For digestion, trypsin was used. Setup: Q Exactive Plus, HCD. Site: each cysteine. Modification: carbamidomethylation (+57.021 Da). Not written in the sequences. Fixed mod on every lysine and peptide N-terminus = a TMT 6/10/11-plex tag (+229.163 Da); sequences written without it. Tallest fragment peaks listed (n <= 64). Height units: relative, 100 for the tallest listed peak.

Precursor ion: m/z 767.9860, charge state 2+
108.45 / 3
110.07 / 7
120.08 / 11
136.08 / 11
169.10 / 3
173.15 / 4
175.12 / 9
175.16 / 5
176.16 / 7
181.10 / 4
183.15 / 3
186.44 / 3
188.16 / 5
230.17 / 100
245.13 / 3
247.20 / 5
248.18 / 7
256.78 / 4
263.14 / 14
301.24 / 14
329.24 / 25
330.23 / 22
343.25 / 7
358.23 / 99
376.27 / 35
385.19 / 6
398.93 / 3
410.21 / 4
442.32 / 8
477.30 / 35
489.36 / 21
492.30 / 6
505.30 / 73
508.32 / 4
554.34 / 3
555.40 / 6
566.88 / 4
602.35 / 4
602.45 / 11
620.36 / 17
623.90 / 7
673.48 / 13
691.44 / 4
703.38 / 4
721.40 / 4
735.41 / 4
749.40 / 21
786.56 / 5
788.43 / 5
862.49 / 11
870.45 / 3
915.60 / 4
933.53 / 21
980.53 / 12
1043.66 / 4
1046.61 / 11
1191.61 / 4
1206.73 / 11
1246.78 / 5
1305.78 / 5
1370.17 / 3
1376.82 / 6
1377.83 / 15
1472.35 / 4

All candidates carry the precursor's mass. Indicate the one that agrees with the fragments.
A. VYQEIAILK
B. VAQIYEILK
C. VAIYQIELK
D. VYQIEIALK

Choice A, VYQEIAILK. Matched b and y ions: 15 for A, 7 for B, 5 for C and 11 for D.

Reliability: 99%
Fragment assignments:
tag ion	230.17
y(1)+	376.27
b(1)+	329.24
b(6)+	933.53
y(2)+	489.36
b(4)+	749.40
b(3)+	620.36
a(1)+	301.24
y(4)+	673.48
Y immonium	136.08
b(5)+	862.49
y(8)+	1206.73
y(3)+	602.45
b(7)+	1046.61
b(2)+	492.30
y(5)+	786.56
a(4)+	721.40
y(7)+	1043.66
b(3)-H2O+	602.35
y(6)+	915.60